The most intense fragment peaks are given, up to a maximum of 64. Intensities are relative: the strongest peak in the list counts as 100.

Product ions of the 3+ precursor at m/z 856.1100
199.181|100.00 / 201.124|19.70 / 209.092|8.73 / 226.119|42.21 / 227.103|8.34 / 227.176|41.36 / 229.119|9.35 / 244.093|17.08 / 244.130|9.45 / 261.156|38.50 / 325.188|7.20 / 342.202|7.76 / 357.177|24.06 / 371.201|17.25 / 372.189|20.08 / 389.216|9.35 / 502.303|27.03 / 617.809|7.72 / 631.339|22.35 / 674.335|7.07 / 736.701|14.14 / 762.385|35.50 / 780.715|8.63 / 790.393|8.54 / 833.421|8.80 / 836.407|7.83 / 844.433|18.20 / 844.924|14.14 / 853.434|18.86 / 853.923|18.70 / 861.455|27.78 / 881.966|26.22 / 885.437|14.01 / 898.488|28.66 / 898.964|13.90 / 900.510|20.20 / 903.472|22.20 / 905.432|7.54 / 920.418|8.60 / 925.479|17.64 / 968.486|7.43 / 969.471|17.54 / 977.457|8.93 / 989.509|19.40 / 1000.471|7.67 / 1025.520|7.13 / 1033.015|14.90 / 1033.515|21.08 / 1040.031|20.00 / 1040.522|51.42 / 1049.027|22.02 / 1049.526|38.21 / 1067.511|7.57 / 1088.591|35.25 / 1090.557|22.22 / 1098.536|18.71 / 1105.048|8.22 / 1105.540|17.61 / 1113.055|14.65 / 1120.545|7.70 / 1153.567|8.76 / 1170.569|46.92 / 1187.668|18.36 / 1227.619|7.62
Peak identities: 199.181 is a2 | 201.124 is internal-LD-CO | 227.176 is b2 | 229.119 is internal-LD | 244.093 is internal-DQ | 244.130 is y2-NH3 | 261.156 is y2 | 342.202 is b3 | 357.177 is internal-LDQ | 372.189 is y3-NH3 | 389.216 is y3 | 502.303 is y4 | 617.809 is b11²⁺ | 631.339 is y5 | 762.385 is y6 | 780.715 is y20³⁺ | 833.421 is y14-NH3²⁺ | 844.433 is y7-NH3 | 844.924 is b15-NH3²⁺ | 853.434 is b15²⁺ | 861.455 is y7 | 898.488 is y15²⁺ | 968.486 is b17²⁺ | 989.509 is y8 | 1033.015 is b18²⁺ | 1033.515 is b18²⁺+i | 1040.031 is y18-H2O²⁺ | 1049.027 is y18²⁺ | 1049.526 is y18²⁺+i | 1090.557 is y9 | 1113.055 is y19²⁺ | 1153.567 is b20²⁺ | 1170.569 is y20²⁺
Best hit: LLDQGEDLRHGLETQVMELQNK
P(correct): 0.90
Close rivals: none
Molecular formula: C108H180N32O38S
Error: +8.7 ppm
Intensity explained: 61%
Cleavages seen: 13 of 21
Source protein: Cingulin (CGN, Q9P2M7)
Order not shown by the fragments: G5-D7, L8-G11, L12-E13, N21-K22

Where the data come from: Taxon: Homo sapiens. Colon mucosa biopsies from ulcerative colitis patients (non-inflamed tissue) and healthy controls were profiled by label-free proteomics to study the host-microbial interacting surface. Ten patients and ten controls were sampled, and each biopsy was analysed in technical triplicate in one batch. Sample details: material: colon mucosa biopsy (sigmoid); clinical group: ulcerative colitis (non-inflamed tissue); method: nanoLC C18, Q Exactive Plus, positive DDA, label-free. Peptides were produced with trypsin as the protease. Fragmented by HCD.